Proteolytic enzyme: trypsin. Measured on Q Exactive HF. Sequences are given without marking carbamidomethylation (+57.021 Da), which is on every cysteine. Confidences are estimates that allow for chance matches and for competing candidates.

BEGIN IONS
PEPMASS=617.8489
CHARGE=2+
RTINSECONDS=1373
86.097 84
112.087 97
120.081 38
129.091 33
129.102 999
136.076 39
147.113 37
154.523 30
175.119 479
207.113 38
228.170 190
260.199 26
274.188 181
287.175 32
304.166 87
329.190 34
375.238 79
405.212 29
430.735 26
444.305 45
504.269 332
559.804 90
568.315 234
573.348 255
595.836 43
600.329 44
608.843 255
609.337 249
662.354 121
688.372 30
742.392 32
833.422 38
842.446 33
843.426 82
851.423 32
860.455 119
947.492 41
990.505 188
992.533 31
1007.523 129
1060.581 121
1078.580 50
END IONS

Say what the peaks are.
  175.12 y1 +R
  444.31 y3 +LR
  573.35 y4 +E
  688.37 y5 +D
  860.46 y7 +TA
  430.74 y7(2+)
  1007.52 y8 +F
  504.27 y8(2+)
  568.32 y9(2+) +K
  228.17 b2 +VK
  375.24 b3 +F
  662.35 b6 +TAD
  1060.58 b9 +ELR
  742.39 y6-NH3
  842.45 y7-H2O
  843.43 y7-NH3
  990.51 y8-NH3
  559.80 y9-NH3(2+)
  608.84 prec-H2O(2+)
  609.34 prec-NH3(2+)
  86.10 imm L/I
  112.09 imm R-NH3
  120.08 imm F

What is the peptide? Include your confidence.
{"VKFTADELRR": 0.99}

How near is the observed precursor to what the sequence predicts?
Calculated m/z: 617.8488; error: +0.2 ppm.

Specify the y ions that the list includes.
y1, y3, y4, y5, y7, y8 and y9.